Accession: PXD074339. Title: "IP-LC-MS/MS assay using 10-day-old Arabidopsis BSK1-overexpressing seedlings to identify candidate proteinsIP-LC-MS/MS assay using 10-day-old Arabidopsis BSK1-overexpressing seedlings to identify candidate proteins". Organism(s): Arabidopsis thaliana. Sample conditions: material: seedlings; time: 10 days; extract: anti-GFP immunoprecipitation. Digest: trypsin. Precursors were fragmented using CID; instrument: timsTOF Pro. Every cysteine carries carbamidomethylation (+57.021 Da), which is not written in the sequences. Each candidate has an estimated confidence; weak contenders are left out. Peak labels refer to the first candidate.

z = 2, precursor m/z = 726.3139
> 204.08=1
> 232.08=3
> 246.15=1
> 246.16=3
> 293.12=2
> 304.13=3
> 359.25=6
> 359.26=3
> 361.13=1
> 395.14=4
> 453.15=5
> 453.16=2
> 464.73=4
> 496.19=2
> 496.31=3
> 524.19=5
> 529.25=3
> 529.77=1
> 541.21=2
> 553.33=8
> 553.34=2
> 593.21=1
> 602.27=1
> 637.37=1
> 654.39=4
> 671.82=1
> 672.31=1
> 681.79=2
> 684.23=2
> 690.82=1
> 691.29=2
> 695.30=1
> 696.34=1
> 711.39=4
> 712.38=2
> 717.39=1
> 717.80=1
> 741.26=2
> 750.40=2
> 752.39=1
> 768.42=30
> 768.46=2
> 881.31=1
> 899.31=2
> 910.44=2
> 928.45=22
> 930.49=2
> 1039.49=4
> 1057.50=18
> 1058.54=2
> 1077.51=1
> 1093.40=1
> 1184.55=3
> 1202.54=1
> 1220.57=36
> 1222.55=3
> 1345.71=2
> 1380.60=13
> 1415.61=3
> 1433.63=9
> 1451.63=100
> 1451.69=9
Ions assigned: 246.16 -> y2 +AR, 359.25 -> y3 +L, 496.31 -> y4 +H, 553.33 -> y5 +G, 711.39 -> y7 +GT, 768.42 -> y8 +G, 928.45 -> y9 +C, 464.73 -> y9++, 1057.50 -> y10 +E, 529.25 -> y10++, 1220.57 -> y11 +Y, 1380.60 -> y12 +C, 232.08 -> b2 +AC, 395.14 -> b3 +Y, 524.19 -> b4 +E, 684.23 -> b5 +C, 899.31 -> b8 +GGT, 1093.40 -> b10 +GH, 750.40 -> y8-H2O, 910.44 -> y9-H2O, 1039.49 -> y10-H2O, 1202.54 -> y11-H2O, 602.27 -> y11-NH3++, 681.79 -> y12-H2O++, 881.31 -> b8-H2O, 204.08 -> a2, 496.19 -> a4, 717.80 -> parent-NH3++, 1451.63 -> parent, 293.12 -> int. YE, 453.15 -> int. CYE
Sequence: ACYECGGTGHLAR (confidence 99%)
Monoisotopic mass: 1450.6082 Da; Precursor mass error: +3.5 ppm; Share of listed intensity explained: 80%; Bonds covered: 10 of 12; Observed mass: 1450.613 Da